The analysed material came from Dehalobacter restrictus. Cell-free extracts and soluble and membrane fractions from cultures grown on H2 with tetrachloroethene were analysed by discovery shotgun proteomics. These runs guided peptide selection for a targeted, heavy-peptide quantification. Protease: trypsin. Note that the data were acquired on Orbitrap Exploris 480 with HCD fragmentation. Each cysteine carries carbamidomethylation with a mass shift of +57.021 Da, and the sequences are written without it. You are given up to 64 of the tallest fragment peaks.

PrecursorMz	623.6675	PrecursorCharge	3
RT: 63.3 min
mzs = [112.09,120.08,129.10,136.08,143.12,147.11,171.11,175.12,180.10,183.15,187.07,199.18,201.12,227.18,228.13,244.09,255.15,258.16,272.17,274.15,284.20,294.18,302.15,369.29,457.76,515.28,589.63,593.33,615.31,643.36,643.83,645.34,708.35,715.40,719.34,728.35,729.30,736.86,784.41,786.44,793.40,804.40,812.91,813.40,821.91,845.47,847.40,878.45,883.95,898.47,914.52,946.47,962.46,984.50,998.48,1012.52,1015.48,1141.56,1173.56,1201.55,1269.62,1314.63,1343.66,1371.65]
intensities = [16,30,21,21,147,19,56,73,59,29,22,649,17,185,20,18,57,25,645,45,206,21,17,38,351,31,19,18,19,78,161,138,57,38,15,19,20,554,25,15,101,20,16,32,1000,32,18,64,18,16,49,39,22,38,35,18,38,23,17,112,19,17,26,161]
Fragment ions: 112.09 = imm R-NH3, 120.08 = imm F, 143.12 = IG-CO internal, 171.11 = IG internal, 175.12 = y1, 187.07 = GE internal, 199.18 = a2, 227.18 = b2, 228.13 = GIG internal, 244.09 = GEG internal, 255.15 = y2-NH3, 272.17 = y2, 284.20 = b3, 457.76 = y7^2, 515.28 = y8^2, 643.83 = y11^2, 645.34 = y5, 708.35 = y12^2, 728.35 = y13-NH3^2, 736.86 = y13^2, 784.41 = y6-NH3, 793.40 = y14^2, 812.91 = y15-H2O^2, 813.40 = y15-NH3^2, 821.91 = y15^2, 878.45 = y16^2, 914.52 = y7, 1012.52 = y8-NH3, 1141.56 = y9-NH3, 1269.62 = y11-NH3
Interpretation: LIGIGEGAEDLRPFEPR
Probability: 99%
Elemental formula: C83H133N23O26 | Precursor error: +0.8 ppm | Bond coverage: 11 of 16 | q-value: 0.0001 | From protein: Signal recognition particle receptor FtsY (ftsY, A0A857DH81) | Residues: 279-295 | Species: Dehalobacter restrictus | Residues whose order the peaks leave open: G7-E9, L11-R12, P13-E15